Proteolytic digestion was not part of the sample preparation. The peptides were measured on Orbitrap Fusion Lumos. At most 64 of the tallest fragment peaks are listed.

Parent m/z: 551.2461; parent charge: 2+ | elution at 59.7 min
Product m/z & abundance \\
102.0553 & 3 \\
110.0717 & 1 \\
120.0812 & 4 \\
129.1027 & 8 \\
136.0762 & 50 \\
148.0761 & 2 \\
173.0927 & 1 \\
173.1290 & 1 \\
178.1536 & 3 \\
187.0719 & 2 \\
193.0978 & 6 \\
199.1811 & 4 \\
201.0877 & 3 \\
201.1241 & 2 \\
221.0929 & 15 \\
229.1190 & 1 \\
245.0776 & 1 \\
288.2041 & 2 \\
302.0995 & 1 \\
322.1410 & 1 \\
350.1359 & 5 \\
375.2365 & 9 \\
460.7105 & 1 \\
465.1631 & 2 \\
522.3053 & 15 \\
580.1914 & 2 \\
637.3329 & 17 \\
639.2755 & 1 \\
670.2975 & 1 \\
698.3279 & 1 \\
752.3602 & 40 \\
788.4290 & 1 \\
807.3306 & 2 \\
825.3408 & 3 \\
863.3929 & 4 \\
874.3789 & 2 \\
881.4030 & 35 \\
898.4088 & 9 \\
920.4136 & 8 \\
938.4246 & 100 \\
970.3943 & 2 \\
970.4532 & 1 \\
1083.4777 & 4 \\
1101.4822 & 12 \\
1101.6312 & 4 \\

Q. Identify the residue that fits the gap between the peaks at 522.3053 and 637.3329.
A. Observed 115.0276, residue mass 115.0269, matched to aspartate (D).

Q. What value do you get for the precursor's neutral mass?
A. Subtract 1.00728 from the m/z and multiply the result by 2: 1100.478 Da.

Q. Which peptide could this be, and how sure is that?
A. YGEDDFSRL
How sure: firm
Runners-up: none

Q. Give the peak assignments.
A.
y2 288.2041
y3 375.2365
y4 522.3053
y5 637.3329
y6 752.3602
y7 881.4030
y8 938.4246
b2 221.0929
b3 350.1359
b4 465.1631
b5 580.1914
b8 970.3943
y7-H2O 863.3929
y8-H2O 920.4136
y8-H2O++ 460.7105
a2 193.0978
a3 322.1410
precursor 1101.4822
internal GE 187.0719
internal ED 245.0776
internal GED 302.0995
imm(E) 102.0553
imm(F) 120.0812
imm(Y) 136.0762

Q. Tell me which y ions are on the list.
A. y2, y3, y4, y5, y6, y7 and y8.